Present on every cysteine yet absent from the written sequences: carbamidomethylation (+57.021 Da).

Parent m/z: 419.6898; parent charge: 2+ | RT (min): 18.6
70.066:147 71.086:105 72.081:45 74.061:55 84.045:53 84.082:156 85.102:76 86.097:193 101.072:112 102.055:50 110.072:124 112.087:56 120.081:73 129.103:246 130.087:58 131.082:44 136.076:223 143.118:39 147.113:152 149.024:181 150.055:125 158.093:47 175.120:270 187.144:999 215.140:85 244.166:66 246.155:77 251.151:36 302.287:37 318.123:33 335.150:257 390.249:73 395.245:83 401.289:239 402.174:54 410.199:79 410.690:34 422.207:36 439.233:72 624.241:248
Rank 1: TISSDCR (moderate, 75%)
Neutral mass: 837.365 Da
Identified fragments:
70.066 147 ?
71.086 105 ?
72.081 45 ?
74.061 55 a1
84.045 53 ?
84.082 156 ?
85.102 76 ?
86.097 193 imm L/I
101.072 112 ?
102.055 50 ?
110.072 124 ?
112.087 56 imm R-NH3
120.081 73 ?
129.103 246 ?
130.087 58 ?
131.082 44 ?
136.076 223 ?
143.118 39 ?
147.113 152 ?
149.024 181 ?
150.055 125 ?
158.093 47 y1-NH3
175.120 270 y1
187.144 999 a2
215.140 85 b2
244.166 66 ?
246.155 77 ?
251.151 36 ?
302.287 37 ?
318.123 33 y2-NH3
335.150 257 y2
390.249 73 ?
395.245 83 ?
401.289 239 ?
402.174 54 ?
410.199 79 ?
410.690 34 precursor-H2O²⁺
422.207 36 ?
439.233 72 ?
624.241 248 y5

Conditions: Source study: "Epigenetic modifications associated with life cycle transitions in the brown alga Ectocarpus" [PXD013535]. Biological source: Ectocarpus siliculosus. Sample conditions: strain: Ec32; material: histones from isolated nuclei; extract: acid-extracted histones, SDS-PAGE gel band, protease digest. Proteins were subjected to digestion with trypsin. Instrument = Q Exactive HF-X; fragmentation = HCD.